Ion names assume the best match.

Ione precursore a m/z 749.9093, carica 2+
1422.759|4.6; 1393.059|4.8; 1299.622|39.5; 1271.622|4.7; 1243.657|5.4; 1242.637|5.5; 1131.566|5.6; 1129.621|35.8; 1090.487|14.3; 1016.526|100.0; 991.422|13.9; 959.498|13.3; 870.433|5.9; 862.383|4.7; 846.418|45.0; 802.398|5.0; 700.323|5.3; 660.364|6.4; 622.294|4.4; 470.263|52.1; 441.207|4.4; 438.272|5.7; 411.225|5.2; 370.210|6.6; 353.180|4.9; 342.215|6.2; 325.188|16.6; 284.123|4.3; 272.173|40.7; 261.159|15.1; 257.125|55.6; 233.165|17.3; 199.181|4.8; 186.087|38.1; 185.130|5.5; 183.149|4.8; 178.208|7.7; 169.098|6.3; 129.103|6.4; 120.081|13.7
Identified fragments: 129.10 [y1-H2O] | 185.13 [internal AL] | 186.09 [b2] | 257.13 [b3] | 342.22 [a4] | 353.18 [b4-NH3] | 370.21 [b4] | 660.36 [y6] | 846.42 [y8] | 959.50 [y9] | 1016.53 [y10] | 1129.62 [y11]
Peptide call: GQALLGLGEAEEALK [99%]
PTMs: none
Theoretical neutral mass: 1497.8039 Da
Precursor mass error: +0.1 ppm
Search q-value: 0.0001
Protein: peptidylprolyl isomerase (LOC113493388, A0A7E5VFS7)
Position in protein: 356-370
Organism: Trichoplusia ni
Neutral mass: 1497.804 Da

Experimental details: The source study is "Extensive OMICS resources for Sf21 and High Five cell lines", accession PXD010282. The study covers Spodoptera frugiperda and Trichoplusia ni. The sample: strain: High Five; material: cells; extract: tryptic peptides, high pH reversed-phase prefractionated; method: MaxQuant Andromeda peak list, HCD FTMS. Cleaved with trypsin. Where isotope peaks gave a fragment's charge, it was converted to its singly charged m/z.